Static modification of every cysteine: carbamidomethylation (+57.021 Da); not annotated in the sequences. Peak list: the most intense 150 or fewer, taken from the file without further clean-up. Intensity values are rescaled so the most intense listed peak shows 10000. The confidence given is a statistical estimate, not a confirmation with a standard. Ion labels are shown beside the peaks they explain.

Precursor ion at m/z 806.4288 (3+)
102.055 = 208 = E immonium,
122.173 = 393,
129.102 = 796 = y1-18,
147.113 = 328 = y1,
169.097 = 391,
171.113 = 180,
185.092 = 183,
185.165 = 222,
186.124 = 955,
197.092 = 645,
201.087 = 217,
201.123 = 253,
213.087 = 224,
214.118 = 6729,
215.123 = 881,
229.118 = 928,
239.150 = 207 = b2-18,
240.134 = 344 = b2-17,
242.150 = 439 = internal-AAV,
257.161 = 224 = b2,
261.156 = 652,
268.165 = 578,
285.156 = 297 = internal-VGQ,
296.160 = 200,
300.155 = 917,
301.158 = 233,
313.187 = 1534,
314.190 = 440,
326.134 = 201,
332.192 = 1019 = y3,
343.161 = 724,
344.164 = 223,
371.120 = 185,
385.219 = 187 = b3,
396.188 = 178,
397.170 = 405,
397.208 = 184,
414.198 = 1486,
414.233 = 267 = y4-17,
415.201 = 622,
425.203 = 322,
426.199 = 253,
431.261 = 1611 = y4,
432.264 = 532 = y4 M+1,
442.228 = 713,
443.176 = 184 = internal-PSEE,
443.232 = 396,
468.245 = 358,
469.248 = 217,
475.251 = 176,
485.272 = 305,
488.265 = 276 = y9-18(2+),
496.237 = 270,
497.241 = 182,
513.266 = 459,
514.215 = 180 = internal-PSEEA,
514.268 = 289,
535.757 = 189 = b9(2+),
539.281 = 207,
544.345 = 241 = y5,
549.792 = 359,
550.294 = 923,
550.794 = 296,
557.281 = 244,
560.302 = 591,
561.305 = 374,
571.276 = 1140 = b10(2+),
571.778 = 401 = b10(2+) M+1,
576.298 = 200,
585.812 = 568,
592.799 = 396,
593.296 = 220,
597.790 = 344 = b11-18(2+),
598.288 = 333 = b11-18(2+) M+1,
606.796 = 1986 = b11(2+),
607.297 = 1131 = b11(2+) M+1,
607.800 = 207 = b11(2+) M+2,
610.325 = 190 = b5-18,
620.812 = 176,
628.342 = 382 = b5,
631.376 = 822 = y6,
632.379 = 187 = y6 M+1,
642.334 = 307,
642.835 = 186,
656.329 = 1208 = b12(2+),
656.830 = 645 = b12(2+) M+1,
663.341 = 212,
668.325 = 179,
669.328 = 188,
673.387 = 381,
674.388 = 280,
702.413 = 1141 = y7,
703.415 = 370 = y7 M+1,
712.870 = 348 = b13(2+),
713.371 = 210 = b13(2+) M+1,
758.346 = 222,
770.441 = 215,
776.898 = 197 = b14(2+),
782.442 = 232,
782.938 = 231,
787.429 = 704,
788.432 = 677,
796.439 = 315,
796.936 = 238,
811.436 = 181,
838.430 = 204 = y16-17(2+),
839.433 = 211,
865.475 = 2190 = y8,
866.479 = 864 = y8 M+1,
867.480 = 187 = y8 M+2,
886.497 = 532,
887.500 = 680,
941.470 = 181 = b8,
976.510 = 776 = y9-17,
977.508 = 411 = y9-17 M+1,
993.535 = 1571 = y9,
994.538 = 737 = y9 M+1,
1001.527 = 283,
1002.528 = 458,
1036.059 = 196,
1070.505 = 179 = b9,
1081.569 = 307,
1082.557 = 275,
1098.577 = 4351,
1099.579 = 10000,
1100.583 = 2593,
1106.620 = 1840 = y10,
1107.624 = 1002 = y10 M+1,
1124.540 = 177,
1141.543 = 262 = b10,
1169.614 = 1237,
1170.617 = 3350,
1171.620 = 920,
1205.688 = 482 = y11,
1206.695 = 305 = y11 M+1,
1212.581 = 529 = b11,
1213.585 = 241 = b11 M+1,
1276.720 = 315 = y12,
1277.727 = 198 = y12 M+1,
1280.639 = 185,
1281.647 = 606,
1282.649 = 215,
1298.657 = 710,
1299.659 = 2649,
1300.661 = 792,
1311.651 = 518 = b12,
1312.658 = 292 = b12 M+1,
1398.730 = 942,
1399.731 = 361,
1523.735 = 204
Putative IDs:
  KQQKDPSEEAAVLQYASLVGQK (confident, 99%)
Modified residues: none; Elemental formula: C105H173N29O36; Calculated mass: 2416.2598 Da; Error: +2.0 ppm; Intensity explained: 33%; Bond coverage: 16 of 21; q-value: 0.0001; Protein's organism: Homo sapiens; Measured neutral mass: 2416.265 Da; Stretches of unproven order: K1-Q2, K4-D5, P6-E8, G20-Q21
Looks chimeric with: VNVEAPDVNLEGLGGK, 2+, precursor 805.92. Ions: b2 214.118, y3 261.156, b3 313.187, b4 442.228, b5 513.266, y6 560.302, y7 673.387, y8 787.429, y9 886.497, y10 1001.527, y11 1098.577, y12 1169.614, y13 1298.657

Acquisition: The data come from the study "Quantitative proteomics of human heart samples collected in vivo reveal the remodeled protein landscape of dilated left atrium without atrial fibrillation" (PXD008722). This one is from Homo sapiens. Sample details: material: right atrium biopsy; clinical group: mitral valve regurgitation; fraction: 8. Proteins were digested with trypsin. Note that the data were acquired on Q Exactive with HCD fragmentation.